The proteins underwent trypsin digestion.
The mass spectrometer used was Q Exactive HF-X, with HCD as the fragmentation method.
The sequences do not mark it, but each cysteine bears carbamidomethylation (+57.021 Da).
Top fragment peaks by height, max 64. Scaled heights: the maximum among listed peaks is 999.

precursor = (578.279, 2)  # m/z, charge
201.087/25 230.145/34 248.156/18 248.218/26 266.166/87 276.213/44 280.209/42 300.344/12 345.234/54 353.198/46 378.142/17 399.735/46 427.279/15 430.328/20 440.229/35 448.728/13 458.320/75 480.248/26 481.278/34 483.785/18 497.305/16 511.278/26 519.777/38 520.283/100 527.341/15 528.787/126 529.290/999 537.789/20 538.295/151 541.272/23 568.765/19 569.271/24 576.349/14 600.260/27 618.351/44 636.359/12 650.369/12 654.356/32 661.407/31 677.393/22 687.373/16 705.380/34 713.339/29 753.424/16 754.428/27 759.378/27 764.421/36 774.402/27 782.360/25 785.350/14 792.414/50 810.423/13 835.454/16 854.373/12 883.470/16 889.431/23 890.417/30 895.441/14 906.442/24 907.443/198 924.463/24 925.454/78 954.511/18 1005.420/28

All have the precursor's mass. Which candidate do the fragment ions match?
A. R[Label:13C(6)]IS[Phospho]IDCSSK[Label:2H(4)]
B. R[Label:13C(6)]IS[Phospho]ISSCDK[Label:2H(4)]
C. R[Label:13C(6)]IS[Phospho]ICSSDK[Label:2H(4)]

Option C.

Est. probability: 99%
Annotation: 248.156 = y2-18; 248.218 = a2; 266.166 = y2; 276.213 = b2; 345.234 = b3-98; 353.198 = y3; 440.229 = y4; 458.320 = b4-98; 529.290 = precursor-98^2; 569.271 = precursor-18^2; 600.260 = y5; 618.351 = b5-98; 705.380 = b6-98; 713.339 = y6; 782.360 = y7-98; 785.350 = b6-18; 792.414 = b7-98; 907.443 = b8-98; 1005.420 = b8